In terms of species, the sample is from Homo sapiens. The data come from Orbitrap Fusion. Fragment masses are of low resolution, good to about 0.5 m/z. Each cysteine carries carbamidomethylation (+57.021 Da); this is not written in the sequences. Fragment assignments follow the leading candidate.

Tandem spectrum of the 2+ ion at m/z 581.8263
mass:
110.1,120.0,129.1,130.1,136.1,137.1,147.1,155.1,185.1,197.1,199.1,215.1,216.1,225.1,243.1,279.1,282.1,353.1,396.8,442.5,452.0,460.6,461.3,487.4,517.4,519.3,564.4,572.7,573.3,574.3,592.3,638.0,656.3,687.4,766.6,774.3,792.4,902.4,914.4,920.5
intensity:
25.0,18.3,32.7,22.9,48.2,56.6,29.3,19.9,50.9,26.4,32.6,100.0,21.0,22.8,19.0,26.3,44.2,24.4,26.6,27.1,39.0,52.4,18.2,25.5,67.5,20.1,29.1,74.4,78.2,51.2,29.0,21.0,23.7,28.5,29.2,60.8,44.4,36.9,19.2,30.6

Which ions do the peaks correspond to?
185.1 y1 | 282.1 y2 | 592.3 y5 | 792.4 y7 | 396.8 y7++ | 920.5 y8 | 460.6 y8++ | 517.4 y9++ | 243.1 b2 | 687.4 y6-H2O | 225.1 b2-H2O | 353.1 b3-H2O | 215.1 a2 | 572.7 precursor-H2O++

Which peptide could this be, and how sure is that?
1. EIQSLSGR(+10.01)PR(+10.01) - 0.99

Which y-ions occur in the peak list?
y1, y2, y5, y7, y8 and y9.

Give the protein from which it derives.
CREB-regulated transcription coactivator 3 (CRTC3, Q6UUV7), residues 233 to 242.

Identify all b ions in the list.
b2.